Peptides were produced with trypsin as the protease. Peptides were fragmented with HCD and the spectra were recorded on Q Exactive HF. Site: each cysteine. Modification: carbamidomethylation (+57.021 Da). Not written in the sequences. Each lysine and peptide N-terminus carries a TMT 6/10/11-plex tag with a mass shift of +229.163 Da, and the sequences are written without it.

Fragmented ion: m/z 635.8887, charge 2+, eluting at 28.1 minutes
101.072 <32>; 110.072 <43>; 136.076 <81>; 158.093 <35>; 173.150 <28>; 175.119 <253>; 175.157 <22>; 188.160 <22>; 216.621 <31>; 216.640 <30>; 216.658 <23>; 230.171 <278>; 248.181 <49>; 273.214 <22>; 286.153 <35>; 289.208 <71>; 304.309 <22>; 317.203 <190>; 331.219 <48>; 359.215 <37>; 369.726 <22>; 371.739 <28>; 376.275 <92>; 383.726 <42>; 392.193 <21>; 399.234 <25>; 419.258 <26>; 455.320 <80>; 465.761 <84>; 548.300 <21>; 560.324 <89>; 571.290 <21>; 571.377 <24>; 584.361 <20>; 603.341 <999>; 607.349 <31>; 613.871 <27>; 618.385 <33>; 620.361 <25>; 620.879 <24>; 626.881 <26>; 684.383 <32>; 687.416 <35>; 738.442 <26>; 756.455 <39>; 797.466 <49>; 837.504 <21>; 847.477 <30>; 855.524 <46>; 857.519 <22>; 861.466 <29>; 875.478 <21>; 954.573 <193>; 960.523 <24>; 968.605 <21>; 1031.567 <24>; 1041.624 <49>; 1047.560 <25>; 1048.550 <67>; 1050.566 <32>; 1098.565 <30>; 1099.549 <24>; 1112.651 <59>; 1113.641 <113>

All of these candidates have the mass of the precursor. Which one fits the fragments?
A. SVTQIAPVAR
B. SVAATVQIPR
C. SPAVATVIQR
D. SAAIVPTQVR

C, sequence SPAVATVIQR. Series b and y, matched ions: 3 for A, 3 for B, 9 for C and 3 for D.

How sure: 0.99
Marked peaks:
- immonium Q, 101.072
- y1-NH3, 158.093
- y1, 175.119
- tag ion, 230.171
- y2-NH3, 286.153
- a1, 289.208
- b1, 317.203
- y3-NH3, 399.234
- b4, 584.361
- parent-H2O^2+, 626.881
- y6, 687.416
- b6-H2O, 738.442
- b6, 756.455
- b7-H2O, 837.504
- b7, 855.524
- y8, 857.519
- y9, 954.573
- b8, 968.605